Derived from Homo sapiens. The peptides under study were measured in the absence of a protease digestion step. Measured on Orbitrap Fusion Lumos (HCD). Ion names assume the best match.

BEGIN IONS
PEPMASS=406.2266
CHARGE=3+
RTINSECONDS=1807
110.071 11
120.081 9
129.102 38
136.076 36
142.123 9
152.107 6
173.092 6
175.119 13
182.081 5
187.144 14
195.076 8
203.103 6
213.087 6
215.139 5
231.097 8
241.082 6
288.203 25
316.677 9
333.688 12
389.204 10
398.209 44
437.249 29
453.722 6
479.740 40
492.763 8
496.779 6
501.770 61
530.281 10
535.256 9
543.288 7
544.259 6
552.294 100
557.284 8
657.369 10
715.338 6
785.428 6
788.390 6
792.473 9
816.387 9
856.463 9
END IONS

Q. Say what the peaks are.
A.
175.119	y1 +R
288.203	y2 +L
437.249	y7^2+
501.770	y8^2+ +E
552.294	y9^2+ +T
215.139	b2 +LT
657.369	y5-17
785.428	y6-17
856.463	y7-17
492.763	y8-18^2+
543.288	y9-18^2+
187.144	a2
203.103	int(TE-28)
213.087	int(TE-18)
231.097	int(TE)

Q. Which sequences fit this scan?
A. LTEAQTRELR
How sure: 99%

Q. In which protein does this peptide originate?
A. Carbamoyl-phosphate synthase [ammonia], mitochondrial (CPS1, P31327), residues 923 to 932.

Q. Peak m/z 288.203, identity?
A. Peak at m/z 288.203, assigned y2: the last 2 residues (LR), charge 1+.